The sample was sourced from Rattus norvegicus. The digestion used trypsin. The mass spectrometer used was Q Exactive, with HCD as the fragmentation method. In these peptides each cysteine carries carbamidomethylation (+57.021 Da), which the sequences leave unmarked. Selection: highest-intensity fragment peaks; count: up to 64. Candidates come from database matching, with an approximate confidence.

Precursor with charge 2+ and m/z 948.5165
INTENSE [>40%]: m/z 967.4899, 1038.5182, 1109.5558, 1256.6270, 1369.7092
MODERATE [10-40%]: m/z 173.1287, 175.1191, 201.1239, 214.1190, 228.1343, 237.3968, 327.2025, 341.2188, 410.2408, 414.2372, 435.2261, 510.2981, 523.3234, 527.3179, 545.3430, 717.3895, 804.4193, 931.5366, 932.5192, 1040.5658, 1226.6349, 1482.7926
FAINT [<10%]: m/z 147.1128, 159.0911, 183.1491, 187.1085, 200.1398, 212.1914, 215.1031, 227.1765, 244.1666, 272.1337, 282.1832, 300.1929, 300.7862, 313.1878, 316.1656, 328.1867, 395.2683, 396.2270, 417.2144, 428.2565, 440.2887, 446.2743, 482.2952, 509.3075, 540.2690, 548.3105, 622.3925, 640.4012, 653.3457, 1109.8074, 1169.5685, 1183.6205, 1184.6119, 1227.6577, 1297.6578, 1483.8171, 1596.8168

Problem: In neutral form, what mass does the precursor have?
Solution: 1895.018 Da, calculated as (m/z − 1.00728) × 2.

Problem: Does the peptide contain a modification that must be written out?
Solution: No modification to report.

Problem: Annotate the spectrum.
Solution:
1256.6270  y12
1109.5558  y11
1369.7092  y13
1038.5182  y10
967.4899  y9
175.1191  y1
201.1239  b2
804.4193  y8
545.3430  y5
173.1287  a2
214.1190  internal VN
527.3179  b5
414.2372  b4
228.1343  internal NL
327.2025  internal VNL
717.3895  y7
510.2981  b5-NH3
341.2188  internal NLL
1482.7926  y14
200.1398  internal NL-CO
1596.8168  y15
446.2743  y4
509.3075  b5-H2O
227.1765  internal LL
313.1878  internal VVN
300.1929  b3
282.1832  b3-H2O
622.3925  b6-H2O
440.2887  internal VNLL
396.2270  b4-H2O
215.1031  internal DV
428.2565  y4-H2O
640.4012  b6
187.1085  internal VS

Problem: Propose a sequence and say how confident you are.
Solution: TVVNLLFAAYSGDVSALR
Probability correct: 99%